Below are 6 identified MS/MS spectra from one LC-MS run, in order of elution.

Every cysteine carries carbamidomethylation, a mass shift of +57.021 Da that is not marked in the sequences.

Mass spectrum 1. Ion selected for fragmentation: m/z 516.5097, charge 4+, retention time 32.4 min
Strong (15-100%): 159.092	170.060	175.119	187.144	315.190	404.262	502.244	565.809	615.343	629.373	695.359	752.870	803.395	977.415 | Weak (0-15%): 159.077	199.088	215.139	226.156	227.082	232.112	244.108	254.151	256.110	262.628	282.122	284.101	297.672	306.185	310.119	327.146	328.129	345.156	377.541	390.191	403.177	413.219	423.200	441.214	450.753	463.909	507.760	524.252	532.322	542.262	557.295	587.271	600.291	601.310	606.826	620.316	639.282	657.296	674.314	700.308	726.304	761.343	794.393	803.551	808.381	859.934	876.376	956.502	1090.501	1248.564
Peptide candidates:
  WGTLTDCVVMRDPQTKR [0.99]
Modifications: only the fixed ones | Formula: C87H143N27O27S2 | Calculated monoisotopic mass: 2062.0088 Da | Precursor error: +0.4 ppm | Share of listed intensity explained: 72% | Measured neutral mass: 2062.010 Da
Matched peaks: [(159.077, "int GT"), (159.092, "Imm-W"), (175.119, "y1"), (187.144, "int TL-CO"), (215.139, "int TL"), (244.108, "b2"), (306.185, "y5-H2O++"), (315.190, "y5++"), (327.146, "b3-H2O"), (345.156, "b3"), (377.541, "y9+++"), (403.177, "int MRD"), (404.262, "y3"), (450.753, "y7++"), (463.909, "y11+++"), (502.244, "int VMRD"), (507.760, "y8-NH3++"), (532.322, "y4"), (557.295, "y9-NH3++"), (565.809, "y9++"), (606.826, "y10-NH3++"), (615.343, "y10++"), (629.373, "y5"), (674.314, "b6"), (695.359, "y11++"), (752.870, "y12++"), (794.393, "y13-H2O++"), (803.395, "y13++"), (859.934, "y14++")]

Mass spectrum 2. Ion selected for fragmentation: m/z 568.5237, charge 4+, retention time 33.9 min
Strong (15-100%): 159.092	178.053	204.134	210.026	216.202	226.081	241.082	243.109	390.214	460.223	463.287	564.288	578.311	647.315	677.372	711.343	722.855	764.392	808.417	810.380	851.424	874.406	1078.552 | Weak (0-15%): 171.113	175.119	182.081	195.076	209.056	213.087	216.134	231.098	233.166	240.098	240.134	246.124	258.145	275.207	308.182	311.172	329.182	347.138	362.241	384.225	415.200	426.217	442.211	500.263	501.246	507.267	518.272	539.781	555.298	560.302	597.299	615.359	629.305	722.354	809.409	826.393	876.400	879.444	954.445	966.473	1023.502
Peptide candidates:
  NQQDDGKM(ox)FIGGLSWDTSKK [0.90]
Modifications: oxidation on M8 | Formula: C97H151N27O34S | Calculated monoisotopic mass: 2270.0637 Da | Precursor error: +0.9 ppm | Share of listed intensity explained: 28% | Measured neutral mass: 2270.066 Da
Matched peaks: [(159.092, "Imm-W"), (226.081, "b2-NH3"), (240.134, "int GLS-H2O"), (243.109, "b2"), (258.145, "int GLS"), (275.207, "y2"), (362.241, "y3"), (426.217, "y7++"), (463.287, "y4"), (539.781, "y10++"), (560.302, "y5-H2O"), (578.311, "y5"), (764.392, "y6"), (851.424, "y7"), (1078.552, "y10")]

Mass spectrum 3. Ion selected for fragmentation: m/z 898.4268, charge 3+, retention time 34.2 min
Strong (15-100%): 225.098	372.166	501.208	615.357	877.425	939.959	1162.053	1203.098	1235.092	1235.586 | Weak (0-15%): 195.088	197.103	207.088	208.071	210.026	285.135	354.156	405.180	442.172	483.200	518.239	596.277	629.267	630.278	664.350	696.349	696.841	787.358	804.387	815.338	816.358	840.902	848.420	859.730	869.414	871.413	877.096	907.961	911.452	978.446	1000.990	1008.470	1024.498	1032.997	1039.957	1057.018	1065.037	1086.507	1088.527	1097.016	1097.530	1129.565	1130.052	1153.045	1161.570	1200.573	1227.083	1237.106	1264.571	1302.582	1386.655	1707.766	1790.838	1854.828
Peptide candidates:
  SHFEQWGTLTDCVVM(ox)RDPNTKR [0.90]
Modifications: oxidation on M15 | Formula: C114H177N35O37S2 | Calculated monoisotopic mass: 2692.2486 Da | Precursor error: +3.7 ppm | Share of listed intensity explained: 71% | Measured neutral mass: 2692.259 Da
Matched peaks: [(197.103, "a2"), (207.088, "b2-H2O"), (225.098, "b2"), (285.135, "int HF"), (354.156, "b3-H2O"), (372.166, "b3"), (483.200, "b4-H2O"), (501.208, "b4"), (518.239, "int VM(ox)RD"), (615.357, "y5"), (629.267, "b5"), (664.350, "y11-CH4SO++"), (696.349, "y11++"), (804.387, "y13++"), (815.338, "b6"), (869.414, "y21+++"), (877.096, "precursor-CH4SO+++"), (877.425, "precursor-CH4SO+++ isotope"), (907.961, "y16-CH4SO++"), (911.452, "y15++"), (939.959, "y16++"), (1024.498, "y17-NH3++"), (1032.997, "y17++"), (1039.957, "b17++"), (1065.037, "y18-CH4SO++"), (1086.507, "b9"), (1088.527, "y18-NH3++"), (1097.016, "y18++"), (1153.045, "y19-NH3++"), (1235.092, "y20++"), (1235.586, "y20++ isotope"), (1302.582, "b11")]

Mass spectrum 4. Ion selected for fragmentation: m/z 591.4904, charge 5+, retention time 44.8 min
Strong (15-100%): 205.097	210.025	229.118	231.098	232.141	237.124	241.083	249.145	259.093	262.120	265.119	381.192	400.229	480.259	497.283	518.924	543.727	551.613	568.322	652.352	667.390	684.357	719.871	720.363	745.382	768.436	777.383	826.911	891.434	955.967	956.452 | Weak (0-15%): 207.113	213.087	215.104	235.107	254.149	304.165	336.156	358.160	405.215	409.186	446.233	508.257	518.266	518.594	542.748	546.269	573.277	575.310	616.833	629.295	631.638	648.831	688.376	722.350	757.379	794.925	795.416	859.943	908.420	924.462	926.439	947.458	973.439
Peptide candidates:
  GFGFVTYATVEEVDAAM(ox)NARPHKVDGR [0.99]
Modifications: oxidation on M17 | Formula: C129H197N37O41S | Calculated monoisotopic mass: 2952.4188 Da | Precursor error: -1.1 ppm | Share of listed intensity explained: 46% | Measured neutral mass: 2952.416 Da
Matched peaks: [(205.097, "b2"), (232.141, "y2"), (262.120, "b3"), (304.165, "int GFV"), (336.156, "int TYA"), (358.160, "int VEE"), (381.192, "a4"), (405.215, "int GFVT"), (409.186, "b4"), (446.233, "y4"), (480.259, "a5"), (508.257, "b5"), (518.594, "y14+++"), (518.924, "y14+++ isotope"), (551.613, "y15+++"), (575.310, "y10++"), (616.833, "y11-CH4SO++"), (648.831, "y11++"), (652.352, "y12-CH4SO++"), (684.357, "y12++"), (719.871, "y13++"), (745.382, "y14-CH4SO++"), (777.383, "y14++"), (826.911, "y15++"), (891.434, "y16++"), (926.439, "b9-H2O"), (947.458, "y17-NH3++"), (955.967, "y17++")]

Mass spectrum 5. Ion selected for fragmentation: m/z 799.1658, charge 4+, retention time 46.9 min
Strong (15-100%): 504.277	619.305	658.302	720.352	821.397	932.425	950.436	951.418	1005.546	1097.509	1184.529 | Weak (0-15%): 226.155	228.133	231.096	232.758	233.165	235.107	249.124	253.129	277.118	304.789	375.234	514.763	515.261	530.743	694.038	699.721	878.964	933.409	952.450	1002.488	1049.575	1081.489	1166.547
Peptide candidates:
  SESPKEPEQLRKLFIGGLSFETTDESLR [0.90]
Modifications: none | Formula: C140H225N37O48 | Calculated monoisotopic mass: 3192.6303 Da | Precursor error: +1.2 ppm | Share of listed intensity explained: 76% | Measured neutral mass: 3192.634 Da
Matched peaks: [(226.155, "int PK"), (228.133, "int IGG"), (231.096, "int ET"), (235.107, "int SF"), (249.124, "int FE-CO"), (277.118, "int FE"), (375.234, "y3"), (504.277, "y4"), (619.305, "y5"), (658.302, "b6"), (699.721, "b19+++"), (720.352, "y6"), (821.397, "y7"), (932.425, "y8-H2O"), (933.409, "y8-NH3"), (950.436, "y8"), (1005.546, "b18++"), (1097.509, "y9"), (1166.547, "y10-H2O"), (1184.529, "y10")]

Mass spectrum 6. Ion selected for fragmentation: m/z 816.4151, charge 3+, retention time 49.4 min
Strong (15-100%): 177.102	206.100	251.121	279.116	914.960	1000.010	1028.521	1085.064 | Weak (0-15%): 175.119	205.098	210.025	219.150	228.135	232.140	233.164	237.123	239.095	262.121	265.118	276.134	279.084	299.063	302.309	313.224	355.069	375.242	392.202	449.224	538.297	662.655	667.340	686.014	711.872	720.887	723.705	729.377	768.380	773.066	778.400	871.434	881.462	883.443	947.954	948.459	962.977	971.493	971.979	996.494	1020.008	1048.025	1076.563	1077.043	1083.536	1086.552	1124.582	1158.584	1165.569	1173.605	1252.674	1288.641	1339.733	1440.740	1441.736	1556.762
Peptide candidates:
  MFIGGLSWDTSKKDLTEYLSR [0.99]
Modifications: none | Formula: C110H171N27O34S | Calculated monoisotopic mass: 2446.2202 Da | Precursor error: +1.3 ppm | Share of listed intensity explained: 68% | Measured neutral mass: 2446.223 Da
Matched peaks: [(175.119, "y1"), (228.135, "int IGG"), (251.121, "a2"), (279.116, "b2"), (375.242, "y3"), (392.202, "b3"), (449.224, "b4"), (538.297, "y4"), (667.340, "y5"), (686.014, "y18+++"), (711.872, "y12-H2O++"), (720.887, "y12++"), (723.705, "y19+++"), (768.380, "y6"), (778.400, "y13++"), (871.434, "y14++"), (881.462, "y7"), (914.960, "y15++"), (962.977, "y16-NH3++"), (971.493, "y16++"), (996.494, "y8"), (1000.010, "y17++"), (1020.008, "y18-NH3++"), (1028.521, "y18++"), (1076.563, "y19-NH3++"), (1085.064, "y19++"), (1124.582, "y9"), (1158.584, "y20++"), (1252.674, "y10"), (1339.733, "y11")]

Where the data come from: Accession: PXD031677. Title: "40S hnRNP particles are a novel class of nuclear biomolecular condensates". Sample organism: Homo sapiens. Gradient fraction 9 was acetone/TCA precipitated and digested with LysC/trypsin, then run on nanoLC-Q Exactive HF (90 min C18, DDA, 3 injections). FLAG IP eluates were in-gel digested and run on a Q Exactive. Digestion enzyme: trypsin.